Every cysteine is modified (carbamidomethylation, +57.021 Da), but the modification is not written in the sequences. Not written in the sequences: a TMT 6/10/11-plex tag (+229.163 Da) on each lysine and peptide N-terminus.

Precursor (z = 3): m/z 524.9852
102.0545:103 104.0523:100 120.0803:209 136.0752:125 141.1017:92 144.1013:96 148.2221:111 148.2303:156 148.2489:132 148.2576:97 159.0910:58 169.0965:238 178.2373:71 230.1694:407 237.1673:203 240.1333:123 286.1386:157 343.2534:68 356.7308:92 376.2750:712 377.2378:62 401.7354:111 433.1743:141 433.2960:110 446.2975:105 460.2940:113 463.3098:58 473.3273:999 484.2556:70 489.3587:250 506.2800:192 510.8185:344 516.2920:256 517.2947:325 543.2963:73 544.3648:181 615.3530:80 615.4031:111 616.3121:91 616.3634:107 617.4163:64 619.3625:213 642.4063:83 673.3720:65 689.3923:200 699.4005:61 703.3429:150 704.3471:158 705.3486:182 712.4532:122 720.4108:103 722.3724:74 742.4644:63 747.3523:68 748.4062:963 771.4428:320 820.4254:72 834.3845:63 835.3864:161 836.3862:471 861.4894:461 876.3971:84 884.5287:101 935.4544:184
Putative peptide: FEIELPAAPK
Estimated probability: 0.99
Modified residues: only the fixed ones
Formula: C69[13C]8H123N13[15N]2O19
Calculated monoisotopic mass: 1571.9329 Da
Error: +0.6 ppm
Matched intensity: 45%
Source protein: Regulator of MON1-CCZ1 (RMC1, A0ABI7WIE5)
Species: Felis catus
Precursor neutral mass: 1571.934 Da
Matched peaks: 376.2750 -> y1, 473.3273 -> y2, 237.1673 -> y2^2, 544.3648 -> y3, 615.4031 -> y4, 712.4532 -> y5, 356.7308 -> y5^2, 377.2378 -> b1, 506.2800 -> b2, 619.3625 -> b3, 748.4062 -> b4, 861.4894 -> b5, 720.4108 -> a4, 240.1333 -> internal PAA, 102.0545 -> Imm-E, 120.0803 -> Imm-F, 230.1694 -> tag ion

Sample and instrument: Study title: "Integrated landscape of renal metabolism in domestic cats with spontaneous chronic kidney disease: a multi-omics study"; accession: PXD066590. This sample is of Felis catus origin. Sample conditions: material: kidney cortex. The digesting enzyme was trypsin. Recorded on Orbitrap Fusion Lumos.